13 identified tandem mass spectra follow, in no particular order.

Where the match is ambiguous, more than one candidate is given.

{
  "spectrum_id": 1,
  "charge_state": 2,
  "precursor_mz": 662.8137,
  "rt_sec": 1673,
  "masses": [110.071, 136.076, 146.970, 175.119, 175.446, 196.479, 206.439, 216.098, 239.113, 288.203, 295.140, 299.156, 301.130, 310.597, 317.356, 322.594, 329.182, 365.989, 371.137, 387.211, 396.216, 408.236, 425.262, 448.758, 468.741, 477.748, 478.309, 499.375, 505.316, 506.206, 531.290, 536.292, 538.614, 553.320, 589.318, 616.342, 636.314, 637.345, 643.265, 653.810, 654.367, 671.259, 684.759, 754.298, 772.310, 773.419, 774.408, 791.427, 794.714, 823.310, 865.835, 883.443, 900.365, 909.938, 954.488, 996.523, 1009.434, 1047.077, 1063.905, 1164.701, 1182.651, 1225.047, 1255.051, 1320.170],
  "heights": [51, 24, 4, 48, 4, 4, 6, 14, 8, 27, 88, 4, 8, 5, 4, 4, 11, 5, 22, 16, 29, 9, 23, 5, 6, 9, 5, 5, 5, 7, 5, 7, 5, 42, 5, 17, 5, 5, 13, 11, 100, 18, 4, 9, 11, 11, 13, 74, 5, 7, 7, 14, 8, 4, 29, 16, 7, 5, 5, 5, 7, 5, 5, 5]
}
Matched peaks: 110.07 imm(H); 136.08 imm(Y); 175.12 y1; 239.11 int. HT; 288.20 y2; 301.13 int. YH; 371.14 b4; 387.21 y6-H2O^2; 396.22 y6^2; 408.24 y3-NH3; 425.26 y3; 468.74 y7-H2O^2; 477.75 y7^2; 536.29 y4-NH3; 553.32 y4; 637.35 y5-NH3; 643.27 a6; 653.81 precursor-H2O^2; 654.37 y5; 671.26 b6; 754.30 b7-H2O; 772.31 b7; 773.42 y6-H2O; 791.43 y6; 900.37 b8; 954.49 y7
Call: (-17.03)-QGAMYHTQHLR (confidence 0.99)
Mass error: -1.0 ppm | Measured neutral mass: 1323.613 Da

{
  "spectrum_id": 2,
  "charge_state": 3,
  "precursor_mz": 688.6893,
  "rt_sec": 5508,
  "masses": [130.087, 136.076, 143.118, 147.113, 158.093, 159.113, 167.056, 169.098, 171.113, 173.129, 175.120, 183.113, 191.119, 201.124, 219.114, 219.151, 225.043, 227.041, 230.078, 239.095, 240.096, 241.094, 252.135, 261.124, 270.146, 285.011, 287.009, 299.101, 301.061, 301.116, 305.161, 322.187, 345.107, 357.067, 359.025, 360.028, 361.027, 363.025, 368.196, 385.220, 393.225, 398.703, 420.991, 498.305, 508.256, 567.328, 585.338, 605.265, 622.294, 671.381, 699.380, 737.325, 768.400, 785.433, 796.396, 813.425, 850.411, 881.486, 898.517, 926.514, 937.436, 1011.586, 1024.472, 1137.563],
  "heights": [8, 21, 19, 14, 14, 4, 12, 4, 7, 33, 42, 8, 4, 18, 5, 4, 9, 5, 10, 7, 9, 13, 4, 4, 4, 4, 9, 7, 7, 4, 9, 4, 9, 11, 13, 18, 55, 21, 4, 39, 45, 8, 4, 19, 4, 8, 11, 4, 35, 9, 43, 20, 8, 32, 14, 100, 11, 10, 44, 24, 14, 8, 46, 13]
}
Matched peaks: 158.09 y1-NH3; 173.13 int. LS-CO; 175.12 y1; 183.11 int. LS-H2O; 191.12 int. AF-CO; 201.12 int. LS; 219.11 int. AF; 230.08 int. DN; 301.12 int. NDA; 305.16 y2-NH3; 322.19 y2; 345.11 int. DND; 368.20 b3-NH3; 385.22 b3; 393.23 y3; 398.70 b7-NH3^2; 498.31 b4; 508.26 y4; 567.33 b5-H2O; 585.34 b5; 605.27 y5-NH3; 622.29 y5; 671.38 a6; 699.38 b6; 737.33 y6; 785.43 a7; 796.40 b7-NH3; 813.43 b7; 850.41 y7; 898.52 a8; 926.51 b8; 937.44 y8; 1024.47 y9; 1137.56 y10
Call: RIDLSNNLISSIDNDAFR isolated at M+1 (confidence 0.90)
Measured neutral mass: 2063.046 Da (M+1 peak)

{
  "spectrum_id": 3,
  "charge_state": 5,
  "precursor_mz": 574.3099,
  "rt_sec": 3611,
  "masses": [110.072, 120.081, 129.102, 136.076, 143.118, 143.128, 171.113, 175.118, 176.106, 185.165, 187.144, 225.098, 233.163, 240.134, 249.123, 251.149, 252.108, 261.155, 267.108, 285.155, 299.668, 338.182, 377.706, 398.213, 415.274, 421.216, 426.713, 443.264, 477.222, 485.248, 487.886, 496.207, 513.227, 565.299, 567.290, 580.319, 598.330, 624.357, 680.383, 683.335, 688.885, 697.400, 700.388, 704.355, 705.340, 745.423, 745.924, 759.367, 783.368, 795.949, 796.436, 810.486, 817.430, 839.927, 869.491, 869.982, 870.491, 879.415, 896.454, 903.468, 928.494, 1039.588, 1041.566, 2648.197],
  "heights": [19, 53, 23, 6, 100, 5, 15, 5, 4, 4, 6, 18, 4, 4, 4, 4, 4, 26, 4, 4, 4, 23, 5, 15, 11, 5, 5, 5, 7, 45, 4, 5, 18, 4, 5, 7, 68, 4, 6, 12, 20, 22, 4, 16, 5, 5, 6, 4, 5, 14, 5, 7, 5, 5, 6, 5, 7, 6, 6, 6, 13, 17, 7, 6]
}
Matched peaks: 110.07 imm(H); 120.08 imm(F); 129.10 y1-H2O; 143.12 a2; 171.11 b2; 225.10 int. SH; 240.13 b3-H2O; 249.12 int. FT; 251.15 int. HI; 252.11 int. HN; 261.16 y2; 285.16 int. NGL; 299.67 y5^2; 338.18 int. LSH; 398.21 y3; 485.25 y4; 580.32 y5-H2O; 598.33 y5; 683.34 b7-CH4SO; 688.89 y12^2; 697.40 y6; 745.42 y13^2; 745.92 y13^2 13C; 795.95 y14^2; 810.49 y7; 869.49 y15^2; 1039.59 y9
Call: GISNM(+15.99)LDVNGLFTLSHITQLVLSHNK (confidence 0.90)
Mass error: +4.2 ppm | Measured neutral mass: 2866.513 Da

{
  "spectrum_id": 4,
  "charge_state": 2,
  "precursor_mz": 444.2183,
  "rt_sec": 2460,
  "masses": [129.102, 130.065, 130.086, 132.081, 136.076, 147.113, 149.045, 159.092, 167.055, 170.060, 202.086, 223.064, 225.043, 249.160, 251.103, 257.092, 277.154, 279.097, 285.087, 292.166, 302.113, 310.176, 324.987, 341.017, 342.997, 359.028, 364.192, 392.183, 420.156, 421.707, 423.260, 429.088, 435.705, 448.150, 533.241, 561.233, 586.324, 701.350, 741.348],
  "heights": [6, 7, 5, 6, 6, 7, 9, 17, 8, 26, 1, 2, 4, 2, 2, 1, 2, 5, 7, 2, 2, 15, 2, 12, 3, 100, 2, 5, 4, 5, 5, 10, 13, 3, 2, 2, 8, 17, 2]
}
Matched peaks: 129.10 y1-H2O; 130.09 y1-NH3; 136.08 imm(Y); 147.11 y1; 159.09 imm(W); 292.17 y2-H2O; 302.11 b2; 310.18 y2; 392.18 int. DYL; 423.26 y3; 435.71 precursor-NH3^2; 586.32 y4; 701.35 y5
Call: WDYLYK (confidence 0.99)
Mass error: -0.5 ppm | Measured neutral mass: 886.422 Da

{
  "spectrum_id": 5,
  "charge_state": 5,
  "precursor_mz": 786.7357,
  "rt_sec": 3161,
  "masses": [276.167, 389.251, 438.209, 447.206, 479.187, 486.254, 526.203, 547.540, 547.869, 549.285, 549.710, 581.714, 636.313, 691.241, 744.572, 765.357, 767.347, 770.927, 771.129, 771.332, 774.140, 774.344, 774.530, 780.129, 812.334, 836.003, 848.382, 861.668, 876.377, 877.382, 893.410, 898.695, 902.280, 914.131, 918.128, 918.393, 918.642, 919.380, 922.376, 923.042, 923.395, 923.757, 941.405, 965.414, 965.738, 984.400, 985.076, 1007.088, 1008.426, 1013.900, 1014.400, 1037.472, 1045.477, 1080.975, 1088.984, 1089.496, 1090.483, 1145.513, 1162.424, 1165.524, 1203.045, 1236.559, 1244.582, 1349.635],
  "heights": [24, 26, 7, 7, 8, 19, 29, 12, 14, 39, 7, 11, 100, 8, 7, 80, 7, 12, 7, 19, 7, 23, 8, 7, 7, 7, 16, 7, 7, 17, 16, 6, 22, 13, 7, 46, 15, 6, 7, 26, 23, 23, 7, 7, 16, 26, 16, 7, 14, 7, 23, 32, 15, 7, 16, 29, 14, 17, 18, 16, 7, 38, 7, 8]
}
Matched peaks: 276.17 y2; 389.25 y3; 438.21 y7-H2O^2; 447.21 y7^2; 479.19 int. DPEH; 547.54 b14^3; 549.29 y4; 581.71 b10^2; 636.31 y5; 765.36 y6; 876.38 y7-NH3; 893.41 y7; 898.70 b24^3; 922.38 b25^3; 1013.90 b18^2; 1037.47 y9; 1045.48 y19^2; 1088.98 y20^2; 1145.51 y21^2; 1162.42 b10; 1165.52 y10; 1203.05 y22^2; 1236.56 y11; 1349.64 y12
Call: M(+15.99)LDAC(+57.02)SHSEDPEHDISGEMNATHIAQGSQESC(+57.02)ITR (confidence 0.90)
Mass error: +1.6 ppm | Measured neutral mass: 3928.642 Da

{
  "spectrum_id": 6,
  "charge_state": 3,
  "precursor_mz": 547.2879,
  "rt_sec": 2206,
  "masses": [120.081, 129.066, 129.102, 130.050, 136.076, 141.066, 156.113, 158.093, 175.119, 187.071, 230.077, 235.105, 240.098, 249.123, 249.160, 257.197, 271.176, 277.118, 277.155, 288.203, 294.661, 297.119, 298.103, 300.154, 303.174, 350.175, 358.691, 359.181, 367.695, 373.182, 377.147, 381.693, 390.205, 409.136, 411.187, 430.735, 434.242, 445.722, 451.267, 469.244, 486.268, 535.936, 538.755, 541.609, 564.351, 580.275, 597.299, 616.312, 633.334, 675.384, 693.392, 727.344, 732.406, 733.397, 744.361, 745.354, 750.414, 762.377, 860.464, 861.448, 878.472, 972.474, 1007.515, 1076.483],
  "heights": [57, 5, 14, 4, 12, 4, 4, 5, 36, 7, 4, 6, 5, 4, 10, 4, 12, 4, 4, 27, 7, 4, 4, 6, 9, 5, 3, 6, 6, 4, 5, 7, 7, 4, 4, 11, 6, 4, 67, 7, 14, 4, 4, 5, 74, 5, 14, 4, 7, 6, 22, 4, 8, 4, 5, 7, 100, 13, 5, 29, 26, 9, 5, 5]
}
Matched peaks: 120.08 imm(F); 129.10 b2^2; 136.08 imm(Y); 158.09 y1-NH3; 175.12 y1; 187.07 int. GE; 230.08 int. ND; 249.12 int. FE-CO; 249.16 int. LY-CO; 257.20 b2; 271.18 y2-NH3; 277.12 int. FE; 277.16 int. LY; 288.20 y2; 300.15 int. GEL; 373.18 b6-NH3^2; 377.15 int. NDF; 381.69 b6^2; 430.74 y7-H2O^2; 434.24 y3-NH3; 445.72 b7^2; 451.27 y3; 469.24 b4-NH3; 486.27 b4; 538.76 b9^2; 541.61 precursor-NH3^3; 564.35 y4; 616.31 b5-NH3; 633.33 b5; 675.38 y5-H2O; 693.39 y5; 732.41 y6-H2O; 744.36 b6-H2O; 745.35 b6-NH3; 750.41 y6; 762.38 b6; 860.46 y7-H2O; 861.45 y7-NH3; 878.47 y7; 1007.52 y8
Call: KKNDFEQGELYLR (confidence 0.99)
Mass error: +3.2 ppm | Measured neutral mass: 1638.842 Da

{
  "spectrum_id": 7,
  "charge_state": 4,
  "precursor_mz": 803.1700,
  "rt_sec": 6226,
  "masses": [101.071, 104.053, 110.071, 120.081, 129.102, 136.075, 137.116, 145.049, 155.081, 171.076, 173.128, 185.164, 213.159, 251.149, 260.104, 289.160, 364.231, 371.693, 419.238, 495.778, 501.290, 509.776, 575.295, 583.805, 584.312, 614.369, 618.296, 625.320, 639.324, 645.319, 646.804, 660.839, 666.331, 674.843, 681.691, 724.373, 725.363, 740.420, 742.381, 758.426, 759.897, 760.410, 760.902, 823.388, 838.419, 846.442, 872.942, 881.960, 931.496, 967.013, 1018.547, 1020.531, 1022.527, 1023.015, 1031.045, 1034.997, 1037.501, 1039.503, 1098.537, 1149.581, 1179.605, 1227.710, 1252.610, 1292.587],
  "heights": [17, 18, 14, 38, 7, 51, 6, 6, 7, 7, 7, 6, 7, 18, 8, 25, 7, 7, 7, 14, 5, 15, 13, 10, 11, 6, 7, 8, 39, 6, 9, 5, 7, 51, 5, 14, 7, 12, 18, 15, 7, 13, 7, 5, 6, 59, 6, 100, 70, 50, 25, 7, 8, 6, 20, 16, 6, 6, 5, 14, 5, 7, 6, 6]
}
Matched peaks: 101.07 imm(Q); 104.05 imm(M); 110.07 imm(H); 136.08 imm(Y); 251.15 b2; 260.10 int. MQ; 289.16 y2; 364.23 b3; 371.69 y6^2; 419.24 b8-H2O^2; 501.29 b4; 509.78 b9^2; 575.30 b10^2; 614.37 b5; 618.30 y12-NH3^2; 639.32 b11^2; 666.33 b12-NH3^2; 674.84 b12^2; 724.37 b13^2; 725.36 y6-NH3; 740.42 b7-H2O; 742.38 y6; 758.43 b7; 759.90 b14^2; 846.44 y16^2; 872.94 y17-H2O^2; 881.96 y17^2; 931.50 y18^2; 967.01 y19^2; 1018.55 b9; 1022.53 y20-NH3^2; 1031.05 y20^2; 1149.58 b10; 1252.61 y12
Call: IHIHLGSPYMQAVASPVRPASPSAPLQDNR (confidence 0.99)
Mass error: -1.7 ppm | Measured neutral mass: 3208.651 Da

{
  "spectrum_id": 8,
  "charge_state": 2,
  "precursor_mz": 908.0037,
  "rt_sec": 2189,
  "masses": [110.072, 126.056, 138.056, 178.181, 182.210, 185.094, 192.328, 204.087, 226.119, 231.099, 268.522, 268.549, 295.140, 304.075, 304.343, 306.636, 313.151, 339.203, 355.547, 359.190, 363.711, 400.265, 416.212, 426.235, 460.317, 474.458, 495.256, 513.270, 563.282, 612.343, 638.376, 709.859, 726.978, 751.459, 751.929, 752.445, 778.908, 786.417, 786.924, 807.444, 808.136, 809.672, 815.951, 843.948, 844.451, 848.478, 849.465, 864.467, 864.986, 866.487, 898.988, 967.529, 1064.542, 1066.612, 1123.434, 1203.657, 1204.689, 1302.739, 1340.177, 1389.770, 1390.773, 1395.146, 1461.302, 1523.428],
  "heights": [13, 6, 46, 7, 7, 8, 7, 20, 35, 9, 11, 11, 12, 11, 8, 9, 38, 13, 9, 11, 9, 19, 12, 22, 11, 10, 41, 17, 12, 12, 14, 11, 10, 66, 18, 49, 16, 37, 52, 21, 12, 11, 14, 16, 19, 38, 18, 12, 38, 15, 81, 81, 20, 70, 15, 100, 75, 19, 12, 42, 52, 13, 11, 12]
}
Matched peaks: 110.07 imm(H); 185.09 b2; 226.12 int. PQ; 295.14 b3-H2O; 313.15 b3; 339.20 int. PQL; 400.27 y3; 426.24 b4; 495.26 b5-H2O; 513.27 b5; 612.34 b6; 638.38 y5; 751.46 y6; 751.93 y13^2; 786.42 b14^2; 786.92 b14^2 13C; 807.44 y14-NH3^2; 815.95 y14^2; 848.48 b8; 849.47 y7-NH3; 864.47 y15^2; 866.49 y7; 898.99 precursor-H2O^2; 967.53 y8; 1064.54 b10; 1066.61 y9; 1203.66 y10; 1302.74 y11; 1389.77 y12; 1390.77 y12 13C
Call: SPQLSVHVTDLTHRPK (confidence 0.99)
Mass error: +7.1 ppm | Measured neutral mass: 1813.993 Da

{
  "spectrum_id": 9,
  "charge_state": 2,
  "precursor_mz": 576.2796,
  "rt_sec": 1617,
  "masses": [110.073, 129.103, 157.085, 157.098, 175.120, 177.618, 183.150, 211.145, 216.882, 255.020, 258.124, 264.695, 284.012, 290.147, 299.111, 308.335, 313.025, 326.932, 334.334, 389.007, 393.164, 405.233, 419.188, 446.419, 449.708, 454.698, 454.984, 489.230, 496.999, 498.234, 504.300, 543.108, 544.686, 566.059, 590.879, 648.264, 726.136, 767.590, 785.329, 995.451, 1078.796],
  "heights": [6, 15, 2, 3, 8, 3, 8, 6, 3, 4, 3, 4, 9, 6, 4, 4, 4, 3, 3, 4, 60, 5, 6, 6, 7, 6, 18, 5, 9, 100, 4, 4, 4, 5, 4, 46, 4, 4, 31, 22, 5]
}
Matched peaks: 110.07 imm(H); 129.10 a2; 157.10 b2; 175.12 y1; 183.15 int. PL-CO; 211.15 int. PL; 290.15 y2; 393.16 y7^2; 419.19 y3; 449.71 y8^2; 489.23 y9-H2O^2; 498.23 y9^2; 504.30 b5; 648.26 y6; 785.33 y7; 995.45 y9
Call: GVPLHGGDEDR (confidence 0.99)
Mass error: +6.9 ppm | Measured neutral mass: 1150.545 Da

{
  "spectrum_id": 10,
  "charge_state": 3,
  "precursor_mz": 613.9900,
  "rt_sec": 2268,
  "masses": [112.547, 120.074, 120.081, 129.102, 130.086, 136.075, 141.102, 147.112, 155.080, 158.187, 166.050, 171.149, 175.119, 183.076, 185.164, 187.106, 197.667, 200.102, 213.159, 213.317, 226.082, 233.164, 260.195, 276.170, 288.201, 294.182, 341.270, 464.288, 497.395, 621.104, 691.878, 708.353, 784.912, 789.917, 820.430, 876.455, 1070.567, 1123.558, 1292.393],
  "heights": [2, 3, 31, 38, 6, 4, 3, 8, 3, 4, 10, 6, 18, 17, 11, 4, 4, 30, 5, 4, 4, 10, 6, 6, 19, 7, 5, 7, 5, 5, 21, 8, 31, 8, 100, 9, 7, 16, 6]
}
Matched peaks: 175.12 y1; 183.08 b2-NH3; 200.10 b2; 288.20 y2; 691.88 y12^2; 784.91 y14^2; 820.43 y15^2; 1070.57 y9
Call: AQAGEGVRPSPMQLELR isolated at M+1 (confidence 0.90)
Measured neutral mass: 1838.948 Da (M+1 peak)

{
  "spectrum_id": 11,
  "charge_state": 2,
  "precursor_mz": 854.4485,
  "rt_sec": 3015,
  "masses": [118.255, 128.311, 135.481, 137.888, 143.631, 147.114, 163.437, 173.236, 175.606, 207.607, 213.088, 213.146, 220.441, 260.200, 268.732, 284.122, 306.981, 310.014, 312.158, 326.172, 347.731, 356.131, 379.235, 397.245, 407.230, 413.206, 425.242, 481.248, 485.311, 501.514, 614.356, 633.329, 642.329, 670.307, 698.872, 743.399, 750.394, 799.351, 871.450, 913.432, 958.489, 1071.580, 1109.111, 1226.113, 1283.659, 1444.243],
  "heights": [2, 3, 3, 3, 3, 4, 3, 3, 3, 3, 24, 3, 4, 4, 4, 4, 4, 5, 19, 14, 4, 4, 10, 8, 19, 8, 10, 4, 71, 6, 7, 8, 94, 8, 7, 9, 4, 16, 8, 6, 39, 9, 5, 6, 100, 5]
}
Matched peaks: 147.11 y1; 213.09 int. PD; 260.20 y2; 312.16 b3; 326.17 int. LPD; 397.25 a4; 407.23 b4-H2O; 413.21 int. SLPD; 425.24 b4; 485.31 y4; 614.36 y5; 633.33 y11-H2O^2; 642.33 y11^2; 670.31 int. PDLSQE; 698.87 y12^2; 743.40 y6; 871.45 y7; 958.49 y8; 1071.58 y9; 1283.66 y11
Call: (-17.03)-QISLPDLSQEEPQLK (confidence 0.99)
Mass error: +5.7 ppm | Measured neutral mass: 1706.882 Da

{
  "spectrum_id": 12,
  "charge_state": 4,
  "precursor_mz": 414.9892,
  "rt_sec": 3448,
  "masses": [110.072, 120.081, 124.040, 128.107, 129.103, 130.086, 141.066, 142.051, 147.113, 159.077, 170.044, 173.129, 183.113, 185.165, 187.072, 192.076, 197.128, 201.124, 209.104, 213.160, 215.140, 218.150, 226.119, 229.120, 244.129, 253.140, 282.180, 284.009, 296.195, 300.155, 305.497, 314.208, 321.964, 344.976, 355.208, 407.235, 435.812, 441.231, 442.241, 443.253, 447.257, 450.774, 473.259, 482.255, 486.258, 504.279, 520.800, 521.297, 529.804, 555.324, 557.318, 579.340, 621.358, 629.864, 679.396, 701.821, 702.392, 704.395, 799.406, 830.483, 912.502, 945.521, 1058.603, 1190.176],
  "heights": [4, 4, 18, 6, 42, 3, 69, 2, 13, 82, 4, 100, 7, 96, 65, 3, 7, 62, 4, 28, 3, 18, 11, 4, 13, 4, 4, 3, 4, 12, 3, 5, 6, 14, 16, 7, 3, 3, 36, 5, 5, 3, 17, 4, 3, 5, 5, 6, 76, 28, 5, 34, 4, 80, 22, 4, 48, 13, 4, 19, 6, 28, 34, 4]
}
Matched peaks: 110.07 imm(H); 120.08 imm(F); 129.10 y1-H2O; 130.09 y1-NH3; 147.11 y1; 159.08 a2; 185.17 int. LV-CO; 187.07 b2; 201.12 y2-NH3; 209.10 int. HA; 213.16 int. LV; 218.15 y2; 229.12 int. LD; 244.13 int. DK; 296.20 int. LVT-H2O; 300.16 b3; 314.21 int. LVT; 355.21 y3; 407.24 y7-NH3^2; 442.24 y4; 443.25 int. ELVT; 473.26 y8^2; 482.26 b5-H2O; 504.28 b14^3; 520.80 y9-H2O^2; 521.30 y9-NH3^2; 529.80 y9^2; 555.32 y5; 579.34 y10^2; 629.86 y11^2; 679.40 y12^2; 702.39 y6; 830.48 y7; 945.52 y8; 1058.60 y9
Call: GELVTVLDKFLSHAK (confidence 0.99)
Mass error: +1.8 ppm | Measured neutral mass: 1655.928 Da

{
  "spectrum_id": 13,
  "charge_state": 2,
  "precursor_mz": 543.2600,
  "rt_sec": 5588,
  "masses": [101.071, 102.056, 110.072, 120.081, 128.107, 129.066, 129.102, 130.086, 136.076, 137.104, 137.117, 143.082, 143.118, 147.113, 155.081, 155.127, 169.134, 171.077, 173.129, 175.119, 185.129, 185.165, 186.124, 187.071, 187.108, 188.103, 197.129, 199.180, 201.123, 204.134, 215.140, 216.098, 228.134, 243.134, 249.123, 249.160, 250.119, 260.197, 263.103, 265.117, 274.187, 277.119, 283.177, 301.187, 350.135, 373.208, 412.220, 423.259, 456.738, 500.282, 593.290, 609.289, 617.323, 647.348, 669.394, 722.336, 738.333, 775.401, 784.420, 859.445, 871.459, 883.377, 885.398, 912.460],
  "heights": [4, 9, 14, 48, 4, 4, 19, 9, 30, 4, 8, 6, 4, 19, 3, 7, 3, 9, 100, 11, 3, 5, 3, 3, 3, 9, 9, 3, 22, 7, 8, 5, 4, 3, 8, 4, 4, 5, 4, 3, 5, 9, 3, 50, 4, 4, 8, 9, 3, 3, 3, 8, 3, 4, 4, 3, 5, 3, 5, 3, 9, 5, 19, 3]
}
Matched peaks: 102.06 imm(E); 129.10 y1-H2O; 130.09 y1-NH3; 136.08 imm(Y); 147.11 y1; 155.08 int. PG; 173.13 a2; 186.12 y2-H2O; 187.11 y2-NH3; 201.12 b2; 204.13 y2; 283.18 y3-H2O; 301.19 y3; 412.22 y4-H2O; 593.29 y5; 722.34 y6; 885.40 y7
Call: SIYEYQ(+0.98)PGK (confidence 0.99)
Mass error: -2.1 ppm | Measured neutral mass: 1084.505 Da

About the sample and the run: The biological source of the sample is Homo sapiens. Enzymatic digestion was performed using trypsin. Fragmentation method: HCD.